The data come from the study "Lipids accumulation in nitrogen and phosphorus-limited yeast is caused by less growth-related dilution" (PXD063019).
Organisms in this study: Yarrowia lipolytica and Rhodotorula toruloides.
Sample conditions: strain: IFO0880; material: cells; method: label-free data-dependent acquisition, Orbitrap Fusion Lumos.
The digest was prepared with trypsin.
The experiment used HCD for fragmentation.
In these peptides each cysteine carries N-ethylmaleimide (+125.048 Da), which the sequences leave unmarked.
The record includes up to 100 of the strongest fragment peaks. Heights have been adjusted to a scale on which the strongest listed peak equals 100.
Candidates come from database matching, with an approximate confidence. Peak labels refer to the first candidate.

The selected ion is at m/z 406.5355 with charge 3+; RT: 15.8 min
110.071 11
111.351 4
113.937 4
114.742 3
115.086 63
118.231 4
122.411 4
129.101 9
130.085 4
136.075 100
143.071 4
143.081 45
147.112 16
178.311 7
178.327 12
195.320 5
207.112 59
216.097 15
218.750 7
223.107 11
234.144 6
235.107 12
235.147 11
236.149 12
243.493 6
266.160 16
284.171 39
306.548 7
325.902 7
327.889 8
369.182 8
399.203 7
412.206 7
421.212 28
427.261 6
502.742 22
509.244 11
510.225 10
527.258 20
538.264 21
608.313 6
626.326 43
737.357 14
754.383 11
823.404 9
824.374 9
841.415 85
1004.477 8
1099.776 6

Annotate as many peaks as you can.
m/z 110.071: imm. H
m/z 115.086: a2
m/z 129.101: y1-H2O
m/z 130.085: y1-NH3
m/z 136.075: imm. Y
m/z 143.081: b2
m/z 147.112: y1
m/z 207.112: internal AY-CO
m/z 216.097: internal SQ
m/z 235.107: internal AY
m/z 266.160: y2-H2O
m/z 284.171: y2
m/z 369.182: y6-NH3^2
m/z 399.203: y3
m/z 412.206: y7-H2O^2
m/z 421.212: y7^2
m/z 502.742: y8^2
m/z 509.244: y4-H2O
m/z 510.225: y4-NH3
m/z 527.258: y4
m/z 538.264: y9^2
m/z 608.313: y5-H2O
m/z 626.326: y5
m/z 737.357: y6-NH3
m/z 754.383: y6
m/z 823.404: y7-H2O
m/z 841.415: y7
m/z 1004.477: y8

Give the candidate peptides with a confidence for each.
AAAYSQVQDHK (0.99)

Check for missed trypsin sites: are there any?
None were missed.